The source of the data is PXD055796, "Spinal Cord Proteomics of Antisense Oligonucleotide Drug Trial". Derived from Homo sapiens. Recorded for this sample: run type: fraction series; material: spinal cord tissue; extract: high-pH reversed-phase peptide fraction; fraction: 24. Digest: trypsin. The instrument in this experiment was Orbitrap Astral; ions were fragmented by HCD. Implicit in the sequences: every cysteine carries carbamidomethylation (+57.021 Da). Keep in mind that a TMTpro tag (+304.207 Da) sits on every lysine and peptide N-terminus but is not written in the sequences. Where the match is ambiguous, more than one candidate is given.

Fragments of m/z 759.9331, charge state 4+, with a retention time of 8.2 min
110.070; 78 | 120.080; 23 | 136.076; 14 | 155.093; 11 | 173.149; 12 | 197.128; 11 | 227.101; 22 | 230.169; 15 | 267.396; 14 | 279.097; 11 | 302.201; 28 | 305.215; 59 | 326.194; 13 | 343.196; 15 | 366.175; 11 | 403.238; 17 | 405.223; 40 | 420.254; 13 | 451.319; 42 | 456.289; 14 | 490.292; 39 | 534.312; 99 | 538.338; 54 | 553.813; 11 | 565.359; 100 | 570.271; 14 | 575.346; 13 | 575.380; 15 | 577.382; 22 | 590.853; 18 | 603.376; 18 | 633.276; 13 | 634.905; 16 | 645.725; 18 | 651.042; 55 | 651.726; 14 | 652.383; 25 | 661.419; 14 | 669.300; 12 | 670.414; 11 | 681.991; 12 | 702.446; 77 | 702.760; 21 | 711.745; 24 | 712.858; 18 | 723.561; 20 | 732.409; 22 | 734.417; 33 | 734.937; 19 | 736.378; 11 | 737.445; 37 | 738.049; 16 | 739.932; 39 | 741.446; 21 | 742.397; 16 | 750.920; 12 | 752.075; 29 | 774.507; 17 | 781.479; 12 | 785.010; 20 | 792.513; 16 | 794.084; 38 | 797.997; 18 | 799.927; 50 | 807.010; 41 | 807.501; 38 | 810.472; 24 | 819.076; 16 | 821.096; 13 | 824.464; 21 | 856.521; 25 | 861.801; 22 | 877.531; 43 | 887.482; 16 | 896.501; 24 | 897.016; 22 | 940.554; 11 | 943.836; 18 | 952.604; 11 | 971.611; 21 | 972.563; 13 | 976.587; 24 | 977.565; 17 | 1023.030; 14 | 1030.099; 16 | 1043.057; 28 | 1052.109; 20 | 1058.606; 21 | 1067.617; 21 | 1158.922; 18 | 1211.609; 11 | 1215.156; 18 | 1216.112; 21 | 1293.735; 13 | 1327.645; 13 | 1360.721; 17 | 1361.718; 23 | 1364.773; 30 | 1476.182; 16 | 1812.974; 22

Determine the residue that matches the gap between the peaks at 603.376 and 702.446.
A residue mass of 99.068, that of valine (V), matches the observed gap of 99.070.

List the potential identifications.
QGIVHLDLKPENIM[Oxidation]CVNK
ID confidence: secure, 99%
Close rivals: none close

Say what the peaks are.
565.359: y2, 534.312: b7++, 110.070: immonium H, 702.446: b4, 305.215: whole tag, 538.338: b9+++, 451.319: y1, 807.010: b9++, 490.292: b2, 1043.057: y12++, 1361.718: y9-CH4SO isotope, 1067.617: b7, 824.464: y4, 712.858: y9++, 603.376: b3, 797.997: b9-H2O++, 590.853: b8++, 1360.721: y9-CH4SO, 774.507: internal LDLK, 575.380: a3, 651.726: b12+++, 661.419: internal DLK, 420.254: b5++, 1327.645: y8, 1293.735: y17-H2O++, 366.175: internal HLD, 952.604: b6